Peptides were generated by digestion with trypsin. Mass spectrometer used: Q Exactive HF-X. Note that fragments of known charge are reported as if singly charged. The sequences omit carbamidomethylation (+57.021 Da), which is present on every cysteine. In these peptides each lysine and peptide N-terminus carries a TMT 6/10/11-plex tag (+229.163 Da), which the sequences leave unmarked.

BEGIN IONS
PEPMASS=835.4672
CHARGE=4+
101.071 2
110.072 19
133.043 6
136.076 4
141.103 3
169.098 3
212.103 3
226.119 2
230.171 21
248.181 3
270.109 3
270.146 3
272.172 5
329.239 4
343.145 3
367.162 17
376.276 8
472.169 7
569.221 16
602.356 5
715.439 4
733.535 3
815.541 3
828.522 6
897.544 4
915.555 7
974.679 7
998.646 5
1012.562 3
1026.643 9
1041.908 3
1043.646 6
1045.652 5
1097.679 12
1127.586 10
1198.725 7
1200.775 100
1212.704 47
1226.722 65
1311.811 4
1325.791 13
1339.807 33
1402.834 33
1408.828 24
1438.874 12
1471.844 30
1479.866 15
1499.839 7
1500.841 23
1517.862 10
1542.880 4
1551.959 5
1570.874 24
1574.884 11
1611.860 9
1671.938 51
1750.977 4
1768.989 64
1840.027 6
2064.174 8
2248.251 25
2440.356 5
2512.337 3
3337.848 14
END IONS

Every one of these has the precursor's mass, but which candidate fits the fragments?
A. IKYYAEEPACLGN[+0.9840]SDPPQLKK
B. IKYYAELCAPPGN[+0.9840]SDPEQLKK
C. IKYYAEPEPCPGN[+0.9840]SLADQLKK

B
Matched b and y ion counts: 7 for A, 16 for B and 6 for C.

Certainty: 98%
Explained peaks: 376.276 (y1), 733.535 (y2), 974.679 (y4), 1200.775 (y6), 1402.834 (y8), 1517.862 (y9), 1574.884 (y10), 1671.938 (y11), 1768.989 (y12), 1840.027 (y13), 1026.643 (b4), 1097.679 (b5), 1226.722 (b6), 1339.807 (b7), 1499.839 (b8), 1570.874 (b9), 1500.841 (y9-17), 1750.977 (y12-18), 998.646 (a4), 1198.725 (a6), 1311.811 (a7), 1471.844 (a8), 1542.880 (a9), 141.103 (int AP-28), 169.098 (int AP), 270.109 (int PGN[+0.9840]), 367.162 (int PPGN[+0.9840]), 472.169 (int PGN[+0.9840]SD), 569.221 (int PPGN[+0.9840]SD), 101.071 (imm Q), 133.043 (imm C(cam)), 136.076 (imm Y), 230.171 (cleaved tag)